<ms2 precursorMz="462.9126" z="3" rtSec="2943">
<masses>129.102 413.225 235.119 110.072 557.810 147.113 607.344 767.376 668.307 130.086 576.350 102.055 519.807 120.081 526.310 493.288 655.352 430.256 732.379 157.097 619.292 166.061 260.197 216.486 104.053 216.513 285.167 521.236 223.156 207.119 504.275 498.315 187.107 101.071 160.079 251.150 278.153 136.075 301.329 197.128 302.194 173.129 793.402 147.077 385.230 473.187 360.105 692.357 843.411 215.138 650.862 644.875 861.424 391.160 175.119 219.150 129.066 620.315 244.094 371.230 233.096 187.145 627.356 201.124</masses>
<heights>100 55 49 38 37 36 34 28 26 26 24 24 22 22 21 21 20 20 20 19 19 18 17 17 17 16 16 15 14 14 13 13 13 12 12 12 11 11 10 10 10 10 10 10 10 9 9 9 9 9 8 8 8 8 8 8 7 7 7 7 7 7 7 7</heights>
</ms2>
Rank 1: RQQLELDDELK
Confidence in the match: near certain
Modified residues: none
Monoisotopic mass: 1385.7151 Da
Matched intensity: 40%
Backbone bonds with an ion: 7 of 10
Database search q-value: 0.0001
Observed mass: 1385.716 Da
Labelled peaks: 101.07 -> Imm-Q, 102.06 -> Imm-E, 129.10 -> y1-H2O+, 130.09 -> y1-NH3+, 147.11 -> y1+, 207.12 -> b3++, 260.20 -> y2+, 285.17 -> b2+, 360.11 -> internal DDE, 371.23 -> y3-H2O+, 385.23 -> a3+, 413.23 -> b3+, 473.19 -> internal ELDD, 498.32 -> a4+, 526.31 -> b4+, 619.29 -> y5+, 627.36 -> a5+, 655.35 -> b5+, 732.38 -> y6+, 843.41 -> y7-H2O+, 861.42 -> y7+

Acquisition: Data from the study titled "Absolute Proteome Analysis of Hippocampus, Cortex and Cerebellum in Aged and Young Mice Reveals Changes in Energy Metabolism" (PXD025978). Sample from Mus musculus. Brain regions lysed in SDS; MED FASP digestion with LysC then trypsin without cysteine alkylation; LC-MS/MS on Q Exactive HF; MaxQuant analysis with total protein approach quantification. Recorded for this sample: strain: C57BL/10J; extract: SDS lysate, MED FASP LysC and trypsin digest. Proteolytic enzyme: trypsin. Fragmentation: HCD; instrument: Q Exactive HF.